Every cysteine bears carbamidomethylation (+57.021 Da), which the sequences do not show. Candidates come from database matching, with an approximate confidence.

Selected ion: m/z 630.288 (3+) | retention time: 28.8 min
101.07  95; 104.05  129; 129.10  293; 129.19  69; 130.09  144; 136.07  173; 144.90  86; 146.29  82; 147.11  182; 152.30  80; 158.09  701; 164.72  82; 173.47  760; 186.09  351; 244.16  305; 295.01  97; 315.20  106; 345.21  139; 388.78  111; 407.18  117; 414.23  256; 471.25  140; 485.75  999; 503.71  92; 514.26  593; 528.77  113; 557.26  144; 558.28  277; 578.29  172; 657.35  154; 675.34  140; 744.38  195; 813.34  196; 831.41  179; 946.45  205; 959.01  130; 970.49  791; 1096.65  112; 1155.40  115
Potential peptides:
* TRSHTDNMDSSVDQAPK: very strong, 99%
Modifications: none; Formula: C74H121N25O31S; Share of listed intensity explained: 25%; Bonds covered: 8 of 16; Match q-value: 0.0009; Order not fixed by the main ion series: T1-M8, D13-Q14
Annotated peaks:
101.07  95 imm(Q); 104.05  129 imm(M); 129.10  293 y1-H2O; 129.19  69 none; 130.09  144 y1-NH3; 136.07  173 none; 144.90  86 none; 146.29  82 none; 147.11  182 y1; 152.30  80 none; 158.09  701 none; 164.72  82 none; 173.47  760 none; 186.09  351 none; 244.16  305 y2; 295.01  97 none; 315.20  106 y3; 345.21  139 none; 388.78  111 none; 407.18  117 none; 414.23  256 none; 471.25  140 none; 485.75  999 none; 503.71  92 none; 514.26  593 none; 528.77  113 none; 557.26  144 none; 558.28  277 y5; 578.29  172 none; 657.35  154 y6; 675.34  140 none; 744.38  195 y7; 813.34  196 none; 831.41  179 y8; 946.45  205 y9; 959.01  130 none; 970.49  791 none; 1096.65  112 none; 1155.40  115 none

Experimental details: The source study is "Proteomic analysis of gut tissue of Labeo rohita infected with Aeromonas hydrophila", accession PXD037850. The sample was prepared from Labeo rohita. Experimental condition: material: intestine tissue; treatment: vehicle (PBS injection); time: 48 hours post infection. For digestion, trypsin was used. Instrument used: Orbitrap Fusion. Fragmentation used: HCD.